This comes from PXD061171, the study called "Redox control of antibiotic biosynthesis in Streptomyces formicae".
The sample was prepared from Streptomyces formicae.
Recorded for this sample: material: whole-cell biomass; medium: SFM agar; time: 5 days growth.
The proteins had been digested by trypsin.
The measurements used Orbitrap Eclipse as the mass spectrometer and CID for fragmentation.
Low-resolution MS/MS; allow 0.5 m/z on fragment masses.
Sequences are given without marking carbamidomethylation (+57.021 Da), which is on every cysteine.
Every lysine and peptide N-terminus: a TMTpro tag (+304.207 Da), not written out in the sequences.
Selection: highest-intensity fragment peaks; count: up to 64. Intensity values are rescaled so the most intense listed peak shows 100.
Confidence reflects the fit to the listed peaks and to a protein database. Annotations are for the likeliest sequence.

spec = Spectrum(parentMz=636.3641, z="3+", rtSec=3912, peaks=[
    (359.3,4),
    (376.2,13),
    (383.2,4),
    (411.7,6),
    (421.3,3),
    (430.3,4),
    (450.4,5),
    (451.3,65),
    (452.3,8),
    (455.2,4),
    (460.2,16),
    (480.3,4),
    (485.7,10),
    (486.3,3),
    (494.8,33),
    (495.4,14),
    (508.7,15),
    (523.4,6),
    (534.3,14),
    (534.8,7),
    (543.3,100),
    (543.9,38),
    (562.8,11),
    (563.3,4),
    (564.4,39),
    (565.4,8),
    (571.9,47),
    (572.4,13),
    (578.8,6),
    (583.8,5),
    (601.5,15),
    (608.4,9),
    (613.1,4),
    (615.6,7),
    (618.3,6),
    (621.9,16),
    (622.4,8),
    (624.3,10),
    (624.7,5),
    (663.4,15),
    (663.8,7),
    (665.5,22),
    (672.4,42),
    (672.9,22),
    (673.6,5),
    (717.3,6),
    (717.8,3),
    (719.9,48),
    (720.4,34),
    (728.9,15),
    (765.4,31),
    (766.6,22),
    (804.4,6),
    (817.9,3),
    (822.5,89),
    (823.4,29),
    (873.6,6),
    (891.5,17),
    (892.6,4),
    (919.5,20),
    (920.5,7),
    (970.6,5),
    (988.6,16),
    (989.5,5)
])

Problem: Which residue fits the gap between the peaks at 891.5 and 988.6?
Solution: For a gap of 97.1, the match is proline (P), with residue mass 97.1.

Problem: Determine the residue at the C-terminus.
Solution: Lysine, written K.

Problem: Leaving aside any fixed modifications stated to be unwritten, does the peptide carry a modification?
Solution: No, none.

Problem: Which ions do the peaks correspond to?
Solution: 376.2 is b1 | 451.3 is y1 | 452.3 is y1 isotope | 460.2 is b6++ | 494.8 is y6++ | 508.7 is b7++ | 534.3 is y7-H2O++ | 543.3 is y7++ | 562.8 is y8-H2O++ | 564.4 is y2 | 565.4 is y2 isotope | 571.9 is y8++ | 608.4 is a3 | 621.9 is b9++ | 663.4 is b10-H2O++ | 665.5 is y3 | 672.4 is b10++ | 719.9 is b11-H2O++ | 728.9 is b11++ | 765.4 is b4 | 804.4 is b5-H2O | 822.5 is b5 | 823.4 is b5 isotope | 873.6 is y5-H2O | 891.5 is y5 | 892.6 is y5 isotope | 919.5 is b6 | 920.5 is b6 isotope | 988.6 is y6 | 989.5 is y6 isotope

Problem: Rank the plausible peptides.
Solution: APYEGPPPETLK (0.99)

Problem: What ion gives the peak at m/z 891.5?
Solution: What appears at m/z 891.5 is y5, namely the last 5 residues (PETLK), charge 1+.

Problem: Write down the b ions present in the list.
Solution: b1, b4, b5, b6, b7, b9, b10 and b11.